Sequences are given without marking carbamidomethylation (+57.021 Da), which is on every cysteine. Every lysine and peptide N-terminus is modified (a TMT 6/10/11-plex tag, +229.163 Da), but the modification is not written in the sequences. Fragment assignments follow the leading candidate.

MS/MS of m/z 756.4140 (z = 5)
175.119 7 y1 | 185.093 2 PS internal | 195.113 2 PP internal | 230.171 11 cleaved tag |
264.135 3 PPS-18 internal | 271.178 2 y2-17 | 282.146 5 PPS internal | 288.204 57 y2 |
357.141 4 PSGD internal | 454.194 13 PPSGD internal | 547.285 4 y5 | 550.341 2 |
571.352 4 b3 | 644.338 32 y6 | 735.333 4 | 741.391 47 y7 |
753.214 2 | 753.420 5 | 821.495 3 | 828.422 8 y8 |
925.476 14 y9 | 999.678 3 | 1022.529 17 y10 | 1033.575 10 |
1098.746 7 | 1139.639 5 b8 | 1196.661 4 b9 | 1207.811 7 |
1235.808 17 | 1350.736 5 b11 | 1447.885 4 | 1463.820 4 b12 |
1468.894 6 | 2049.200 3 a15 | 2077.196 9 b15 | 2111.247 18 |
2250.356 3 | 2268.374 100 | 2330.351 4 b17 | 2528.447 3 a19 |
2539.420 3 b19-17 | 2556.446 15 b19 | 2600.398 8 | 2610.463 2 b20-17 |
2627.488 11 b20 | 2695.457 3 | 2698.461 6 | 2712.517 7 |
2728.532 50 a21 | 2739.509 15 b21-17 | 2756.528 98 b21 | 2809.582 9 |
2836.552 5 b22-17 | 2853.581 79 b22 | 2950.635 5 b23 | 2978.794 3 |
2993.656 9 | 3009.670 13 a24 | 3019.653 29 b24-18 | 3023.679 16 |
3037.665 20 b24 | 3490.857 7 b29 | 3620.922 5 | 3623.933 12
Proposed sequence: QGRPTLQEGPGLQQKPRPEAEPPSPPSGDLR (prob. 0.99)
Error: +0.2 ppm | Share of listed intensity explained: 70% | Bonds covered: 17 of 30 | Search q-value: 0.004 | From protein: TBC1 domain family member 22A (TBC1D22A, Q8WUA7) | Species: Homo sapiens | Order not shown by the fragments: Q1-R3, P4-E8, P10-G11, Q13-K15, P16-R17, P18-E19, S27-D29

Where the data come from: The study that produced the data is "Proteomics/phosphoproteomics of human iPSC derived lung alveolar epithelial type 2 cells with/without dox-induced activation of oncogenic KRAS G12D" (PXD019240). The biological source of the sample is Homo sapiens. Sample details: strain: iPSC line with NKX2-1 GFP and SFTPC tdTomato reporters; material: iPSC-derived alveolar epithelial type 2 cells; genotype: doxycycline-inducible KRAS G12D in AAVS1; extract: whole proteome; tmt mix: doxycycline vs vehicle. The proteins underwent trypsin digestion. Measured on Q Exactive HF-X. Fragments with a clear isotope pattern were recalculated as singly charged ions.